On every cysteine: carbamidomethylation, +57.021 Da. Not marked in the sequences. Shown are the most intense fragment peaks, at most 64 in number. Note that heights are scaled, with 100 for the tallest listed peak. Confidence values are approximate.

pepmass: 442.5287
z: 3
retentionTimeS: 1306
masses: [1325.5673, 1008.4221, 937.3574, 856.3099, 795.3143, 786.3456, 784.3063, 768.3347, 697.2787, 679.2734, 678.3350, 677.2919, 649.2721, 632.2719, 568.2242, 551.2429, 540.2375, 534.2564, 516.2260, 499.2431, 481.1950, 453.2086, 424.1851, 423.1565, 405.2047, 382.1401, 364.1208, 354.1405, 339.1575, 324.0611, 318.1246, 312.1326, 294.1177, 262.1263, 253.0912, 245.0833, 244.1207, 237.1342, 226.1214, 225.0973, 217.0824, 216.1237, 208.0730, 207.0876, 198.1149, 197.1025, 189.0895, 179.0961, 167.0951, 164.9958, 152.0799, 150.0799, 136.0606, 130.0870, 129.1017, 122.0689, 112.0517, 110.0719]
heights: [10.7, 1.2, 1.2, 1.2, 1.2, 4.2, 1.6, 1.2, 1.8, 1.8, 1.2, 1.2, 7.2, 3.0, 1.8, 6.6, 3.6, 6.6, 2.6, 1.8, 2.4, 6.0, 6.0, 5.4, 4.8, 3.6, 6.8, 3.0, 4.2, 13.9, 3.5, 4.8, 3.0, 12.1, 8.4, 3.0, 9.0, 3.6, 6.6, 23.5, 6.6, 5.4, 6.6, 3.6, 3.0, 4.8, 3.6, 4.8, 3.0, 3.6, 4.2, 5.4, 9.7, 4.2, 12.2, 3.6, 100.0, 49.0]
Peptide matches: {"SHSEVHDESGNK": 0.99}
Formula: C52H80N18O23
Monoisotopic mass: 1324.5644 Da
Intensity explained: 40%
Backbone bonds with an ion: 6 of 11
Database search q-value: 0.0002
Measured neutral mass: 1324.564 Da
Residues whose order the peaks leave open: S1-H2, E4-V5, S9-K12
Peaks accounted for:
110.0719,immonium H
129.1017,y1-H2O
130.0870,y1-NH3
197.1025,a2
207.0876,b2-H2O
225.0973,b2
294.1177,b3-H2O
312.1326,b3
339.1575,b6++
354.1405,HSE internal
405.2047,y4
423.1565,b4-H2O
453.2086,HSEV internal
534.2564,y5
540.2375,b5
551.2429,y10++
649.2721,y6
677.2919,b6
768.3347,y7-H2O
786.3456,y7
1325.5673,precursor

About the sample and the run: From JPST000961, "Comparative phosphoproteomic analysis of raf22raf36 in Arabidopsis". Biological source: Arabidopsis thaliana. The protease used was trypsin. The data come from TripleTOF 5600.